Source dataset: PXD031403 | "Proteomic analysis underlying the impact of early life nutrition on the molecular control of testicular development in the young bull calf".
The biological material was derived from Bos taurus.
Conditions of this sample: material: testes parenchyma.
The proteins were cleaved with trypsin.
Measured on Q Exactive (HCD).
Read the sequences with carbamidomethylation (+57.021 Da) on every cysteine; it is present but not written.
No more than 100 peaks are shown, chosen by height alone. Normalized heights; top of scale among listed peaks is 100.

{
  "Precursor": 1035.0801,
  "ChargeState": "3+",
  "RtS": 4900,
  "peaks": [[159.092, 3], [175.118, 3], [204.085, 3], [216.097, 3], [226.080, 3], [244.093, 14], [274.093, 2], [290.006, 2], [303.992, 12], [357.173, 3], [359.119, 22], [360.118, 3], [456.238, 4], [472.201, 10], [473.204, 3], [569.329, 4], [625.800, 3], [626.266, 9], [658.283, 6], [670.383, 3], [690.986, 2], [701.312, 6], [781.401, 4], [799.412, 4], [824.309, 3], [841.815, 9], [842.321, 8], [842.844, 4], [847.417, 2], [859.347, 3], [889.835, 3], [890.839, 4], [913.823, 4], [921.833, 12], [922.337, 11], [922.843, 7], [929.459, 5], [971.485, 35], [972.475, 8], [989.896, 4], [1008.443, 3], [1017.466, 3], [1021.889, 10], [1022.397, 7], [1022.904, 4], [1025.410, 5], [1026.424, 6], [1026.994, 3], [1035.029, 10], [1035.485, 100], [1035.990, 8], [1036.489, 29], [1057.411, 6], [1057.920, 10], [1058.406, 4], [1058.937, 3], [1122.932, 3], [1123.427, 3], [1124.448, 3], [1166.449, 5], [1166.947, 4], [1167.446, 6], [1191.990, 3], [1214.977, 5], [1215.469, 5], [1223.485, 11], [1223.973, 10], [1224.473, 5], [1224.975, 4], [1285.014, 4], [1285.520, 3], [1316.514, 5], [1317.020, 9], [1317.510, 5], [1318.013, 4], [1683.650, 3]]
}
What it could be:
1. NEDLWNSMASICPTDDTQHM(+15.99)DGFCSR (almost certain)
Modifications: oxidation on M20
Theoretical neutral mass: 3102.2212 Da
Intensity explained: 41%
Cleavages seen: 13 of 25
Observed mass: 3102.218 Da
Stretches of unproven order: N1-E2, S10-I11, P13-Q18, H19-D21, G22-S25
Matched peaks: 159.09 -> immonium W; 175.12 -> y1; 216.10 -> a2; 226.08 -> b2-18; 244.09 -> b2; 359.12 -> b3; 472.20 -> b4; 473.20 -> b4 13C; 626.27 -> y5; 658.28 -> b5; 841.82 -> y14^2+; 842.32 -> y14^2+ 13C; 859.35 -> b7; 889.84 -> y15-64^2+; 921.83 -> y15^2+; 922.34 -> y15^2+ 13C; 922.84 -> y15^2+ 13C2; 989.90 -> y17-64^2+; 1021.89 -> y17^2+; 1022.40 -> y17^2+ 13C; 1022.90 -> y17^2+ 13C2; 1025.41 -> y8; 1057.41 -> y18^2+; 1057.92 -> y18^2+ 13C; 1122.93 -> y19^2+; 1123.43 -> y19^2+ 13C; 1166.45 -> y20^2+; 1166.95 -> y20^2+ 13C; 1167.45 -> y20^2+ 13C2; 1214.98 -> y21-17^2+; 1215.47 -> y21-17^2+ 13C; 1223.49 -> y21^2+; 1316.51 -> y22^2+; 1317.02 -> y22^2+ 13C